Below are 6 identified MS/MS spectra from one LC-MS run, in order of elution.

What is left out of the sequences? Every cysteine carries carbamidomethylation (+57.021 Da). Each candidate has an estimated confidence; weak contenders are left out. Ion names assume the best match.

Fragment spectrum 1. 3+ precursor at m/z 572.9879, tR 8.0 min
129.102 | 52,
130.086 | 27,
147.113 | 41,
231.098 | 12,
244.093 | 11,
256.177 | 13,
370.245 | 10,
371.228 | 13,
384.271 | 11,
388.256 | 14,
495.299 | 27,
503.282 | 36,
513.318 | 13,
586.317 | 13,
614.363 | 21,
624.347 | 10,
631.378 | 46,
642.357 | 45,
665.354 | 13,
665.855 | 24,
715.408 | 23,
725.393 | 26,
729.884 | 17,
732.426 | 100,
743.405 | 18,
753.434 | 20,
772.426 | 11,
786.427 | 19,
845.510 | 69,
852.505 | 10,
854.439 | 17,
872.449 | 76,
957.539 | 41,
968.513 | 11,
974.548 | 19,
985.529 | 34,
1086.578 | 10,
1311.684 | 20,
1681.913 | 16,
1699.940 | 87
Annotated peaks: 147.113: y1 +K | 256.177: b2 +RV | 513.318: b5 +ISG | 642.357: b6 +E | 129.102: y1-H2O | 130.086: y1-NH3 | 665.855: y12-H2O^2+ | 772.426: y14-NH3^2+ | 495.299: b5-H2O | 624.347: b6-H2O | 614.363: a6
Match: RVISGEVNLERM[Oxidation]GIK (confidence 0.90)
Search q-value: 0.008

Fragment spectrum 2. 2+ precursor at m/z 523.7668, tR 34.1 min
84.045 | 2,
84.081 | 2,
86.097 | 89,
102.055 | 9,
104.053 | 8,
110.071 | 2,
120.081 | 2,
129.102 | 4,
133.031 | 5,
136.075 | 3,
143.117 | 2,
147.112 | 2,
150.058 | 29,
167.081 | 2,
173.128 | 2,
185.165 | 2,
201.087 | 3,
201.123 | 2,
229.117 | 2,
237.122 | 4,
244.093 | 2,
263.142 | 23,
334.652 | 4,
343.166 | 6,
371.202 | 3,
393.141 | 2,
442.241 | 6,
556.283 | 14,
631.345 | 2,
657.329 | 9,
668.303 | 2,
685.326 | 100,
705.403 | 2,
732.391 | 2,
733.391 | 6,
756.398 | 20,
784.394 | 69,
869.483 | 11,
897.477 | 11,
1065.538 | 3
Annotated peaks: 150.058: y1 +M | 263.142: y2 +I | 371.202: b3 +RDV | 442.241: b4 +A | 556.283: b5 +N | 685.326: b6 +E | 343.166: b6^2+ | 784.394: b7 +V | 897.477: b8 +I | 668.303: b6-NH3 | 334.652: b6-NH3^2+ | 657.329: a6 | 756.398: a7 | 869.483: a8 | 201.123: EV-CO internal | 229.117: EV internal | 244.093: NE internal | 84.045: imm E-H2O | 86.097: imm L/I | 102.055: imm E | 104.053: imm M
Match: RDVANEVIM (confidence 0.99)
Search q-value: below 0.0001

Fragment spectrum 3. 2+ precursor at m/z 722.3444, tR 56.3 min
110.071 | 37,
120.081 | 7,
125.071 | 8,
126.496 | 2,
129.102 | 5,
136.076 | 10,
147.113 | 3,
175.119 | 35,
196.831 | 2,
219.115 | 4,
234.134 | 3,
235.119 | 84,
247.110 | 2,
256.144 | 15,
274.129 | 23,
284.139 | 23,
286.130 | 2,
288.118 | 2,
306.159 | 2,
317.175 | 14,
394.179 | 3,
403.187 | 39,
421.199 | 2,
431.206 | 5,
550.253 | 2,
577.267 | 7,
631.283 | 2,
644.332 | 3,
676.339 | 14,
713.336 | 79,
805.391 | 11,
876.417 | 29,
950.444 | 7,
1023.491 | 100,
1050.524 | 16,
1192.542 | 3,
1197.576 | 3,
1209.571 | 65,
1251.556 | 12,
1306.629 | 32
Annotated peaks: 175.119: y1 +R | 577.267: y4 +TWD | 676.339: y5 +V | 805.391: y6 +E | 876.417: y7 +A | 1023.491: y8 +F | 1209.571: y9 +W | 1306.629: y10 +P | 235.119: b2 +HP | 421.199: b3 +W | 1192.542: y9-NH3 | 403.187: b3-H2O | 550.253: b4-H2O | 950.444: b8-H2O | 1251.556: b10-H2O | 713.336: prec-H2O^2+ | 219.115: FA internal | 256.144: PW-CO internal | 284.139: PW internal | 431.206: PWF internal | 110.071: imm H | 120.081: imm F
Match: HPWFAEVTWDR (confidence 0.99)
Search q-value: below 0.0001

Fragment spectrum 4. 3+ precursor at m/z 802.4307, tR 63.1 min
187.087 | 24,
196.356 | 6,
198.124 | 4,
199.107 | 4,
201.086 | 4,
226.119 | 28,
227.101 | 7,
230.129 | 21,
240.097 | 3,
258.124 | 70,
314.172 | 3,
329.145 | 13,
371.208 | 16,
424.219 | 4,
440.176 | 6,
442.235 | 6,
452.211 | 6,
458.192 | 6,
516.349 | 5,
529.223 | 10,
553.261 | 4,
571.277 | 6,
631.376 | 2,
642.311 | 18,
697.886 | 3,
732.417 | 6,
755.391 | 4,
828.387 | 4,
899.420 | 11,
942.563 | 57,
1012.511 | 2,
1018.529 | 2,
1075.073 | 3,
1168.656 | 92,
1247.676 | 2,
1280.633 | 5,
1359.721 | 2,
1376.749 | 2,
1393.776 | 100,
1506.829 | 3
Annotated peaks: 516.349: y4 | 631.376: y5 +D | 732.417: y6 +T | 942.563: y8 +PL | 1168.656: y10 +PE | 1393.776: y12 +PQ | 1506.829: y13 +L | 258.124: b2 +AW | 371.208: b3 +I | 571.277: b5 +AE | 828.387: b7 +QE | 899.420: b8 +A | 1012.511: b9 +L | 1376.749: y12-NH3 | 230.129: a2 | 198.124: PQ-CO internal | 199.107: PE-CO internal | 201.086: AE internal | 226.119: PQ internal | 227.101: PE internal | 314.172: IAE internal | 329.145: AEQ internal | 452.211: PQPE internal
Match: AWIAEQEALPQPEPLTDIQKK (confidence 0.99)
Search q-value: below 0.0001

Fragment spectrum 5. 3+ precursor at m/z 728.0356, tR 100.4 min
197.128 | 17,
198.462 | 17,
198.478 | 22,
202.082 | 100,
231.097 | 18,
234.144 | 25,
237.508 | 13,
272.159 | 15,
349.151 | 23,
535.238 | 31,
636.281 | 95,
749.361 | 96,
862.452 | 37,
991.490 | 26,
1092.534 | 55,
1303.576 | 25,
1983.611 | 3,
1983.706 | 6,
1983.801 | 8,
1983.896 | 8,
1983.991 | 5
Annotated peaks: 234.144: y2 +SK | 535.238: y5 +DAD | 636.281: y6 +T | 749.361: y7 +L | 862.452: y8 +I | 991.490: y9 +E | 1092.534: y10 +T | 202.082: b2 +SN | 349.151: b3 +F | 231.097: TE internal | 272.159: SLA internal
Match: SNFVSNSLAGLTEILTDADSK (confidence 0.90)
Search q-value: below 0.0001

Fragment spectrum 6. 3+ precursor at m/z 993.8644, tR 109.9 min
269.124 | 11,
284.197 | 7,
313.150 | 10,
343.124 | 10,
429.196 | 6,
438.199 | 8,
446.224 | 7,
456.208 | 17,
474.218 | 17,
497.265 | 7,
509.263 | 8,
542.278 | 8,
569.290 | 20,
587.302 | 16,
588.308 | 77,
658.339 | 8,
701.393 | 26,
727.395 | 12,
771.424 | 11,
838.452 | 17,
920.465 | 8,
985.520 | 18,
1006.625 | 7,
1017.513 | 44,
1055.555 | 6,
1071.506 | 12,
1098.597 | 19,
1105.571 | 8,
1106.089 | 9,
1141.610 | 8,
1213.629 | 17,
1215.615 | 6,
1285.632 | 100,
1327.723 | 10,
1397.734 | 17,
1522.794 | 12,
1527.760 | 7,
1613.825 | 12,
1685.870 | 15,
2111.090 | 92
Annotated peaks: 588.308: y5 | 701.393: y6 +L | 838.452: y7 +H | 985.520: y8 +F | 1098.597: y9 +I | 1213.629: y10 +D | 1613.825: y14 | 1055.555: y19^2+ | 474.218: b5 | 587.302: b6 +L | 771.424: b8 +IA | 343.124: b4-H2O | 456.208: b5-H2O | 569.290: b6-H2O | 446.224: a5 | 284.197: IAV internal | 313.150: PNT internal | 429.196: EAID internal
Match: SGSELLIAVPNTLASEAIDIFHLPSQTR (confidence 0.90)
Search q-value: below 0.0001

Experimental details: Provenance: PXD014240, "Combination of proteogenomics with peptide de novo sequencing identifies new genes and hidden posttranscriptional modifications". The sample was taken from Sordaria macrospora. Sample conditions: strain: R19027 (wild type); genotype: wild type; genome: PRJNA391581; material: mycelium; time: 7 days; medium: BMM liquid medium; method: trypsin digestion, pH 8. The digestion used trypsin.